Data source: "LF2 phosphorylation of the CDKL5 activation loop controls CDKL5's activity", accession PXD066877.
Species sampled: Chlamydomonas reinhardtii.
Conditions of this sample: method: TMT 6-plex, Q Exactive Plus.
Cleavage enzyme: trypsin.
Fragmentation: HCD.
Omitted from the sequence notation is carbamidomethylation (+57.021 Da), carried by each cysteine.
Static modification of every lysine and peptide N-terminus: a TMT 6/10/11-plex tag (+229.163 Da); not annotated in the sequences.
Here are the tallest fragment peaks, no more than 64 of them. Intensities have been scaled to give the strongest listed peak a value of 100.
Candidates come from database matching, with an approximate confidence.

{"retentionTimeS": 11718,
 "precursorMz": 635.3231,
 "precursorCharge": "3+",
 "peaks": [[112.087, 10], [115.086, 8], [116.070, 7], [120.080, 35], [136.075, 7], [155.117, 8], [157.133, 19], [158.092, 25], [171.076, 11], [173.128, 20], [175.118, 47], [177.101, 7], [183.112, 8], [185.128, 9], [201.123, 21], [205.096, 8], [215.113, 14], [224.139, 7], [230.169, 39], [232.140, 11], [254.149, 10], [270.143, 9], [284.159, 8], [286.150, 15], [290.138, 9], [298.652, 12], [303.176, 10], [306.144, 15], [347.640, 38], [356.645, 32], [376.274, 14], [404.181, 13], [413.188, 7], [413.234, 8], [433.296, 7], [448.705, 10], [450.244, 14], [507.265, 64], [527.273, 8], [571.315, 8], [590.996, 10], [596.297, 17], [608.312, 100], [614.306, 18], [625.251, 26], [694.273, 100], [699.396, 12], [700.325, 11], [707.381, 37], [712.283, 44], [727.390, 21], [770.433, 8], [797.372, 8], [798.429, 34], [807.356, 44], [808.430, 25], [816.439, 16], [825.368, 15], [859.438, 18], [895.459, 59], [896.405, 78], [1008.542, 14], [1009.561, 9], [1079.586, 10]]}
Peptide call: S(+79.97)NNSLAISTVTGFAGR
Confidence: confident
Alternatives: none close
Modified residues: phosphorylation on S1
Calculated monoisotopic mass: 1902.9403 Da
Precursor error: +3.7 ppm
Intensity explained: 76%
Bonds covered: 13 of 15
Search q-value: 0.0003
From protein: Uncharacterized protein (CHLRE_01g025400v5, A0A2K3E6E5)
Measured neutral mass: 1902.947 Da
Order taken from the database: S1-N3
Ion assignments: y1 +R 175.118, y2 +G 232.140, y3 +A 303.176, y4 +F 450.244, y5 +G 507.265, y6 +T 608.312, y7 +V 707.381, y8 +T 808.430, y9 +S 895.459, y10 +I 1008.542, y11 +A 1079.586, b3 +S(+79.97)NN 625.251, b4 +S 712.283, b5 +L 825.368, b6 +A 896.405, y1-17 158.092, y2-17 215.113, y3-17 286.150, b2-98 413.234, b3-98 527.273, b4-98 614.306, b4-18 694.273, b5-98 727.390, b5-18 807.356, b6-98 798.429, a5 797.372, internal LA-28 157.133, internal SL-28 173.128, internal GF-28 177.101, internal SL-18 183.112, internal LA 185.128, internal SL 201.123, internal GF 205.096, internal TGF 306.144, imm R-17 112.087, imm F 120.080, intact tag 230.169